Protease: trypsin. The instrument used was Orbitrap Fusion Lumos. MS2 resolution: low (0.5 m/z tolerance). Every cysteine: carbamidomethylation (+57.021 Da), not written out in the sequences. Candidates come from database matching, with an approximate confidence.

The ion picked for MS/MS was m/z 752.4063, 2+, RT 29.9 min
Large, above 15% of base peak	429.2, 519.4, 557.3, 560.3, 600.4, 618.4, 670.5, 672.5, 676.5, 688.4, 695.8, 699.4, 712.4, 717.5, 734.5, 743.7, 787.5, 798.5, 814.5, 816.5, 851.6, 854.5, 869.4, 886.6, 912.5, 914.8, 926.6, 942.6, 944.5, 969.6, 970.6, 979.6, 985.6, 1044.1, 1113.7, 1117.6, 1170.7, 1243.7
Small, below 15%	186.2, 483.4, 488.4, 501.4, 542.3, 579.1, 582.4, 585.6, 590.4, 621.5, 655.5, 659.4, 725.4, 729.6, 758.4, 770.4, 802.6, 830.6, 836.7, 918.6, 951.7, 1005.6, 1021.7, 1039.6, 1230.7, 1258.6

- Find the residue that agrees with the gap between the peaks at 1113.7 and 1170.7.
  The residue matching the gap of 57.0 is glycine (G), residue mass 57.0.

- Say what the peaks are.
  b5-H2O 501.4 | b5 519.4 | y5-H2O 542.3 | y10(2+) 557.3 | y5 560.3 | a6 590.4 | b6-H2O 600.4 | b6 618.4 | y12(2+) 659.4 | y6 688.4 | b7-H2O 699.4 | b7 717.5 | p-H2O(2+) 743.7 | y7-NH3 770.4 | y7 787.5 | b8-H2O 798.5 | b8 816.5 | y8 886.6 | b9-H2O 926.6 | b9 944.5 | y9 985.6 | y10 1113.7 | y11 1170.7 | b12 1243.7

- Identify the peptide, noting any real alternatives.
    EGFGKVVVKPDSEL (high, 99%)

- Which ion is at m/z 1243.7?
  Peak m/z 1243.7 -> b12: the first 12 residues (EGFGKVVVKPDS), charge 1+.

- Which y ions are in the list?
  y5, y6, y7, y8, y9, y10, y11 and y12.

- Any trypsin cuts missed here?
  1, on the C-terminal side of K5.